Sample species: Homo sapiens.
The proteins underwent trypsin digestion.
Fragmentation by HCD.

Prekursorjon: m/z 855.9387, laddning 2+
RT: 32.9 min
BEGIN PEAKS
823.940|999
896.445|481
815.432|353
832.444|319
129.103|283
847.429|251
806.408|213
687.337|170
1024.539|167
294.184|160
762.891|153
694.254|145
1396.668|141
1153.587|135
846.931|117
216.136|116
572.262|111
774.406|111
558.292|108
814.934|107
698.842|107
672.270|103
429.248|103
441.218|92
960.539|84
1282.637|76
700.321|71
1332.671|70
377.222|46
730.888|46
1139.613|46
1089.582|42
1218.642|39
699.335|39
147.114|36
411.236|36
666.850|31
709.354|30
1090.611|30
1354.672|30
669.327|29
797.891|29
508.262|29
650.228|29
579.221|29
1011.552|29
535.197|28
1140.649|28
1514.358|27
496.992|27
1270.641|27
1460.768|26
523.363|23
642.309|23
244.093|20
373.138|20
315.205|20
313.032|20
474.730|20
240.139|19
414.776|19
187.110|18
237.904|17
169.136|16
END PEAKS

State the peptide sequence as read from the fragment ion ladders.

Given a precursor m/z of 855.9387 and a charge of 2+, the neutral mass equals 1709.863 Da.

y ladder, read from the C-terminal end, beginning with water plus a proton (19.018):
y1 147.114: +128.096 = K
y2 294.184: +147.070 = F
y3 441.218: +147.034 = M(+15.99)
y4 572.262: +131.044 = M
y5 700.321: +128.059 = Q
y7 896.445: +196.124 = tentatively P + V, order unknown
y8 1024.539: +128.094 = K
y9 1153.587: +129.048 = E
y10 1282.637: +129.050 = E
y11 1396.668: +114.031 = N
Interval from the last y ion to the full peptide (MH+): 314.20 = a gap (residues unknown)

b ladder from the N-terminus, baseline proton = 1.007:
b2 187.110: +186.103 = tentatively S + V, order unknown
b3 315.205: +128.095 = K
b4 429.248: +114.043 = N
b5 558.292: +129.044 = E
b6 687.337: +129.045 = E
b7 815.432: +128.095 = K
b9 1011.552: +196.120 = tentatively P + V, order unknown
b10 1139.613: +128.061 = Q
b11 1270.641: +131.028 = M
MH+ minus water minus the last b ion: 422.22 = a gap (residues unknown)

That gives (186.103 Da)KNEEK(196.120 Da)QMM[+15.9949]FK; these steps do not settle the rest.

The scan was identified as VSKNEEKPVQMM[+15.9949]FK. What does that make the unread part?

VS weighs 186.100, for the gap of 186.103.
PV weighs 196.121, for the gap of 196.120.
The whole peptide comes to 1709.848 Da, against 1709.863 measured.

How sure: secure
Fragment matches: 147.11 -> y1 | 294.18 -> y2 | 441.22 -> y3 | 572.26 -> y4 | 700.32 -> y5 | 896.45 -> y7 | 1024.54 -> y8 | 1153.59 -> y9 | 1282.64 -> y10 | 1396.67 -> y11 | 698.84 -> y11^2 | 762.89 -> y12^2 | 806.41 -> y13^2 | 187.11 -> b2 | 315.21 -> b3 | 429.25 -> b4 | 558.29 -> b5 | 687.34 -> b6 | 815.43 -> b7 | 1011.55 -> b9 | 1139.61 -> b10 | 1270.64 -> b11 | 709.35 -> b12^2 | 129.10 -> y1-H2O | 377.22 -> y3-CH4SO | 508.26 -> y4-CH4SO | 832.44 -> y7-CH4SO | 960.54 -> y8-CH4SO | 1089.58 -> y9-CH4SO | 1332.67 -> y11-CH4SO | 1460.77 -> y12-CH4SO | 730.89 -> y12-CH4SO^2 | 774.41 -> y13-CH4SO^2 | 797.89 -> y13-NH3^2 | 411.24 -> b4-H2O | 669.33 -> b6-H2O | 823.94 -> p-CH4SO^2 | 846.93 -> p-H2O^2 | 847.43 -> p-NH3^2 | 216.14 -> int(SK) | 244.09 -> int(NE) | 373.14 -> int(NEE)